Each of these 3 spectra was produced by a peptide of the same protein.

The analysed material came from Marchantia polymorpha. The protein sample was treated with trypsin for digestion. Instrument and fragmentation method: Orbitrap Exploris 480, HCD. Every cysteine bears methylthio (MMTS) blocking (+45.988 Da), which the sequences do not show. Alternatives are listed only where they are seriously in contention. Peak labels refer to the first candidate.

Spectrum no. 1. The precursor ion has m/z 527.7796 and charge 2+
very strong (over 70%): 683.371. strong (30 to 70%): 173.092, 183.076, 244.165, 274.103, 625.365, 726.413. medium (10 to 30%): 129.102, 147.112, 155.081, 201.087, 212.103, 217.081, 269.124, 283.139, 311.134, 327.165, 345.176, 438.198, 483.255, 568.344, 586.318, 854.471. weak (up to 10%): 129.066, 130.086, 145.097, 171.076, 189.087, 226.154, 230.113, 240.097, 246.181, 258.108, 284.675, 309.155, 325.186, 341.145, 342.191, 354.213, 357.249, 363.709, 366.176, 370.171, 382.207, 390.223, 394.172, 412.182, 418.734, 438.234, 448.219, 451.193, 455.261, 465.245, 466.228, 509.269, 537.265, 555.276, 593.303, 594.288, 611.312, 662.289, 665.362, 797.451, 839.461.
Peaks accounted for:
| m/z | ion |
|---|---|
| 147.112 | y1 +K |
| 244.165 | y2 +P |
| 357.249 | y3 +L |
| 568.344 | y5 +PN |
| 284.675 | y5++ |
| 625.365 | y6 +G |
| 726.413 | y7 +T |
| 363.709 | y7++ |
| 797.451 | y8 +A |
| 854.471 | y9 +G |
| 201.087 | b2 +EA |
| 258.108 | b3 +G |
| 129.102 | y1-H2O |
| 130.086 | y1-NH3 |
| 226.154 | y2-H2O |
| 390.223 | y8-H2O++ |
| 418.734 | y9-H2O++ |
| 183.076 | b2-H2O |
| 240.097 | b3-H2O |
| 311.134 | b4-H2O |
| 412.182 | b5-H2O |
| 173.092 | a2 |
| 230.113 | a3 |
| 129.066 | internal AG |
| 155.081 | internal GP |
| 212.103 | internal PN |
| 269.124 | internal GPN |
| 325.186 | internal PNL |
| 327.165 | internal ATGP |
| 370.171 | internal TGPN |
| 382.207 | internal GPNL |
Hits: {"EAGATGPNLPK": "firm"}
Further peaks fit a co-eluting peptide: TDGVPPQDVK/2 at m/z 528.27, with b2 217.081, y2 246.181, b3 274.103, y5 586.318, y6 683.371, y8 839.461

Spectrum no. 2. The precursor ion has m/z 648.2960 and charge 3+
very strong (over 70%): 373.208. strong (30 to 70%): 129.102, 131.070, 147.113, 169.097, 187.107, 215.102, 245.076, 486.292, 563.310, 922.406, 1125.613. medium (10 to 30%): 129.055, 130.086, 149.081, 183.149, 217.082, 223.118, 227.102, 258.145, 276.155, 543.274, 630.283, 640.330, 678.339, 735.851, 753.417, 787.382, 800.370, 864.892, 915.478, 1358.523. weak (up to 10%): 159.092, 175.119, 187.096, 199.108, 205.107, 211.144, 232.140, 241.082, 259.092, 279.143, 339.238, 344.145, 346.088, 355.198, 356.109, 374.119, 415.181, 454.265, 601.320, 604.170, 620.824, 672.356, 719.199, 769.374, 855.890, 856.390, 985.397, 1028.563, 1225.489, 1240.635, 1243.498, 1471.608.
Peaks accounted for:
| m/z | ion |
|---|---|
| 147.113 | y1 +K |
| 276.155 | y2 +E |
| 373.208 | y3 +P |
| 187.107 | y3++ |
| 486.292 | y4 +L |
| 601.320 | y5 +D |
| 672.356 | y6 +A |
| 787.382 | y7 +D |
| 915.478 | y8 +K |
| 1028.563 | y9 +L |
| 1125.613 | y10 +P |
| 563.310 | y10++ |
| 1240.635 | y11 +D |
| 620.824 | y11++ |
| 678.339 | y12++ +D |
| 735.851 | y13++ +D |
| 800.370 | y14++ +E |
| 864.892 | y15++ +E |
| 922.406 | y16++ +D |
| 215.102 | b2 +VD |
| 344.145 | b3 +E |
| 129.102 | y1-H2O |
| 130.086 | y1-NH3 |
| 258.145 | y2-H2O |
| 355.198 | y3-H2O |
| 769.374 | y7-H2O |
| 855.890 | y15-H2O++ |
| 183.149 | internal PL-CO |
| 199.108 | internal PE-CO |
| 211.144 | internal PL |
| 217.082 | internal DE-CO |
| 227.102 | internal PE |
| 241.082 | internal EE-H2O |
| 245.076 | internal DE |
| 259.092 | internal EE |
| 339.238 | internal PLK |
| 346.088 | internal DDD |
| 356.109 | internal DEE-H2O |
| 374.119 | internal DEE |
| 415.181 | internal DADL |
| 454.265 | internal DPLK |
| 640.330 | internal PLKDAD |
| 856.390 | y15-H2O++ iso1 |
Hits: {"VDEEDDDPLKDADLPEK": "firm"}

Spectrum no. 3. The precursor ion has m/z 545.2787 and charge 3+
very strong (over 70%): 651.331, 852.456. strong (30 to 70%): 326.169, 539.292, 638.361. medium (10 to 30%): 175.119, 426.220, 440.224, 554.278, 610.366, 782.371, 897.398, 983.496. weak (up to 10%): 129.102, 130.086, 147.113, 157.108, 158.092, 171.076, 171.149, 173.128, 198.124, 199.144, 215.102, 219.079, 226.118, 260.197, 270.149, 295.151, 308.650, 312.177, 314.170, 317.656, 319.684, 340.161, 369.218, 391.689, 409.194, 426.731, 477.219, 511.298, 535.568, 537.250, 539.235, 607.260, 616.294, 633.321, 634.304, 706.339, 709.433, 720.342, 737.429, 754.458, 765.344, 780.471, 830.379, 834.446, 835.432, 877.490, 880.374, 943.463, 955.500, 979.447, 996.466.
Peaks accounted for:
| m/z | ion |
|---|---|
| 175.119 | y1 +R |
| 312.177 | y2 +H |
| 426.220 | y3 +N |
| 554.278 | y4 +Q |
| 651.331 | y5 +P |
| 326.169 | y5++ |
| 782.371 | y6 +M |
| 391.689 | y6++ |
| 897.398 | y7 +D |
| 996.466 | y8 +V |
| 440.224 | b4 |
| 539.292 | b5 +V |
| 270.149 | b5++ |
| 638.361 | b6 +V |
| 319.684 | b6++ |
| 737.429 | b7 +V |
| 369.218 | b7++ |
| 852.456 | b8 +D |
| 426.731 | b8++ |
| 983.496 | b9 +M |
| 157.108 | y1-H2O |
| 158.092 | y1-NH3 |
| 295.151 | y2-NH3 |
| 409.194 | y3-NH3 |
| 537.250 | y4-NH3 |
| 634.304 | y5-NH3 |
| 317.656 | y5-NH3++ |
| 765.344 | y6-NH3 |
| 880.374 | y7-NH3 |
| 979.447 | y8-NH3 |
| 834.446 | b8-H2O |
| 835.432 | b8-NH3 |
| 511.298 | a5 |
| 610.366 | a6 |
| 709.433 | a7 |
| 955.500 | a9 |
| 171.149 | internal VV-CO |
| 198.124 | internal PQ-CO |
| 199.144 | internal VV |
| 215.102 | internal VD |
| 226.118 | internal PQ |
| 314.170 | internal VVD |
| 340.161 | internal PQN |
| 477.219 | internal PQNH |
Hits: {"RPGEVVVDMPQNHR": "firm"}

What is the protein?
Mechanosensitive ion channel MscS domain-containing protein (AXG93_1774s1370, A0A176W1U8).

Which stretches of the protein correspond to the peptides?
RPGEVVVDMPQNHR (334-347), VDEEDDDPLKDADLPEK (471-487), EAGATGPNLPK (687-697).

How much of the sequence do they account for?
Of the 1121 residues in the protein, the peptides cover 42, or 4%.